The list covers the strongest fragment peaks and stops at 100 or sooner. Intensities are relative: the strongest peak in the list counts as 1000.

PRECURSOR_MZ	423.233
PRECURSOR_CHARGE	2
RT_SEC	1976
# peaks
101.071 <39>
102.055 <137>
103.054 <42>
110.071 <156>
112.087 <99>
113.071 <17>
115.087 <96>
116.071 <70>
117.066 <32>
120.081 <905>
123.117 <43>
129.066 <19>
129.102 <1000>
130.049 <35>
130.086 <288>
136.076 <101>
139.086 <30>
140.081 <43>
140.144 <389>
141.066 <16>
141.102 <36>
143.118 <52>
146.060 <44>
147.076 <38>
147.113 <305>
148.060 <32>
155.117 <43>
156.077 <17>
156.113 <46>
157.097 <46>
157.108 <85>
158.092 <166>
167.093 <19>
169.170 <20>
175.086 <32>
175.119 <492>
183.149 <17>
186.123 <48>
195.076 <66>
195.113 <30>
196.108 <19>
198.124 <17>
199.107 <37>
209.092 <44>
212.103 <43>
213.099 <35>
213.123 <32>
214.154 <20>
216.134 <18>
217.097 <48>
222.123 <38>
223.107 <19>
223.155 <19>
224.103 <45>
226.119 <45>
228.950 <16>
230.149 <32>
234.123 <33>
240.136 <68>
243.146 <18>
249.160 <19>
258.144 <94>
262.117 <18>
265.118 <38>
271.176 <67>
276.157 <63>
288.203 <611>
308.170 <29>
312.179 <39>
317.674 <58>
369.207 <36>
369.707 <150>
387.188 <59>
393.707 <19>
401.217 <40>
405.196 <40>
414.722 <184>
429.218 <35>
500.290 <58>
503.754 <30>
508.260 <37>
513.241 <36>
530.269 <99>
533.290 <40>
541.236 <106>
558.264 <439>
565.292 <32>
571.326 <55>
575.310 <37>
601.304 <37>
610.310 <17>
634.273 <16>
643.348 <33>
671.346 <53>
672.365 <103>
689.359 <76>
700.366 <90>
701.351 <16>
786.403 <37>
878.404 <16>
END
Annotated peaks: {"175.119": "y1+", "288.203": "y2+", "575.310": "y5+", "689.359": "y6+", "429.218": "b4+", "558.264": "b5+", "671.346": "b6+", "157.108": "y1-H2O+", "158.092": "y1-NH3+", "271.176": "y2-NH3+", "541.236": "b5-NH3+", "530.269": "a5+", "414.722": "precursor-NH3++", "102.055": "imm(E)", "112.087": "imm(R-NH3)"}
Suggested sequence: RNTGEIR (0.95)
Modifications: none | Formula: C33H60N14O12 | Matched intensity: 30% | Source protein: Desmoglein-1 (DSG1, Q02413) | Residues: 213-219 | Taxon: Homo sapiens | Cleavage: one end was not made by the enzyme | Stretches of unproven order: T3-G4

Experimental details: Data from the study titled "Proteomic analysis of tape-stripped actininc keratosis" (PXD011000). Biological source: Homo sapiens. Tape-stripped stratum corneum; RapiGest extraction with sonication and heating, TCEP reduction, iodoacetamide alkylation, trypsin digestion, Oasis HLB desalting; label-free LC-MS/MS on Q Exactive. Conditions of this sample: material: skin stratum corneum (tape strip); clinical group: actinic keratosis lesion. The peptides come from proteins digested with trypsin. MS2 spectra: HCD, acquired on Q Exactive.